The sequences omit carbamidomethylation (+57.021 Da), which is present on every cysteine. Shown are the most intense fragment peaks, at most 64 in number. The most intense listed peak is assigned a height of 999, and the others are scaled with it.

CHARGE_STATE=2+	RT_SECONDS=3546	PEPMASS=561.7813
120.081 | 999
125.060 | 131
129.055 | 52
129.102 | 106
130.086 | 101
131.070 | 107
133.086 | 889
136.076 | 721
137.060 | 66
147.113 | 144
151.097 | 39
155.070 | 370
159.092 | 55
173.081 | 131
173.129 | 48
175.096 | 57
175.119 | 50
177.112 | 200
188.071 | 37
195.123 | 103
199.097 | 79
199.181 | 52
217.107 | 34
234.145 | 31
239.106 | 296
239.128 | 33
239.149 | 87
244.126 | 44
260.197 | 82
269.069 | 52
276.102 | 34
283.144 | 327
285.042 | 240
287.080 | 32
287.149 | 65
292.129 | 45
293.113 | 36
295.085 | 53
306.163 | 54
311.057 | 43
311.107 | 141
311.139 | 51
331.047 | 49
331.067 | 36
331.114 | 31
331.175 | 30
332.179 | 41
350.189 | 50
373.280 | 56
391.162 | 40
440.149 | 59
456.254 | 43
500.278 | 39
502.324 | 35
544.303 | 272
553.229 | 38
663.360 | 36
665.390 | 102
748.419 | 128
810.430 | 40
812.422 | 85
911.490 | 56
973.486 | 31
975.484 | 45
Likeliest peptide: FYM(+15.99)YEILK
P(correct): 0.50
Alternative assignments: FYM(+15.99)YELLK - 0.50
Annotation, taking the likeliest candidate: 147.113: y1 | 260.197: y2 | 373.280: y3 | 502.324: y4 | 665.390: y5 | 812.422: y6 | 975.484: y7 | 311.139: b2 | 129.102: y1-H2O | 130.086: y1-NH3 | 748.419: y6-CH4SO | 911.490: y7-CH4SO | 283.144: a2 | 440.149: int M(+15.99)YE | 553.229: int M(+15.99)YEI | 120.081: Imm-F | 136.076: Imm-Y

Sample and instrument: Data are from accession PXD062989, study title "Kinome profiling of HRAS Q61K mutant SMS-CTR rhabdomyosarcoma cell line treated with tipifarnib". The material is from Homo sapiens. Experimental condition: strain: SMS-CTR; material: rhabdomyosarcoma cell line; genotype: HRAS Q61K mutant; extract: multiplexed kinase inhibitor bead enrichment. Digestion was done with trypsin. Recorded with HCD fragmentation (instrument: Q Exactive HF).